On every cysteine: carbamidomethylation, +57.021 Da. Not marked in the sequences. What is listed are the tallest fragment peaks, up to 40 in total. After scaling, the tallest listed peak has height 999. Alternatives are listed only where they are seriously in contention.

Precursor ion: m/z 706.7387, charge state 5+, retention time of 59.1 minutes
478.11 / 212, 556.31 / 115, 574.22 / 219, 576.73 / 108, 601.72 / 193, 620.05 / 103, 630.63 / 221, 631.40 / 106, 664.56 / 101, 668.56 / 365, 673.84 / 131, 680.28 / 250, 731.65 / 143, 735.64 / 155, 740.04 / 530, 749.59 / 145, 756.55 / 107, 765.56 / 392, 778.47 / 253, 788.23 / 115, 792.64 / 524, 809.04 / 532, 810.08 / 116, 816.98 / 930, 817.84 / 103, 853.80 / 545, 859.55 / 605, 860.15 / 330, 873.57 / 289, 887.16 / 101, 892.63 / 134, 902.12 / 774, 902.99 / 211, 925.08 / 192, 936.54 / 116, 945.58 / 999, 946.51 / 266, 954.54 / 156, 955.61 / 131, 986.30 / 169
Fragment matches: 620.05 -> y10^2, 765.56 -> y13^2, 809.04 -> y14^2, 873.57 -> y15^2, 902.12 -> y16^2, 945.58 -> y17^2, 668.56 -> y18^3, 749.59 -> y20^3, 816.98 -> y22^3, 859.55 -> y23^3, 925.08 -> y25^3, 986.30 -> y27^3, 574.22 -> b5, 954.54 -> b9, 556.31 -> b5-18, 936.54 -> b9-18 or y17-18^2
Matches:
1) YTVPLPSPVQDSENLSGESGSFYEGTDDKVRR	0.99
Modifications: none | Calculated mass: 3528.6645 Da | Precursor mass error: -2.1 ppm | Intensity explained: 55% | Cleavages seen: 12 of 31 | Neutral mass: 3528.657 Da | Order not fixed by the main ion series: Y1-L5, P6-S7, P8-V9, D11-S12, E13-N14, G20-F22, Y23-R32

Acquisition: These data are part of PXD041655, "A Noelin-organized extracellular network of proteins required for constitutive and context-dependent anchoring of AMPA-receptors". Organisms in this study: Mus musculus and Rattus norvegicus. Experimental condition: method: Orbitrap Elite, nanoLC-MS/MS, CID top-10, positive; genotype: Noelin-1/2/3 triple knockout; treatment: affinity purification with anti-GluA1-4 antibody mix. The proteins underwent trypsin digestion. Fragmented by CID. Fragment tolerance: 0.5 m/z.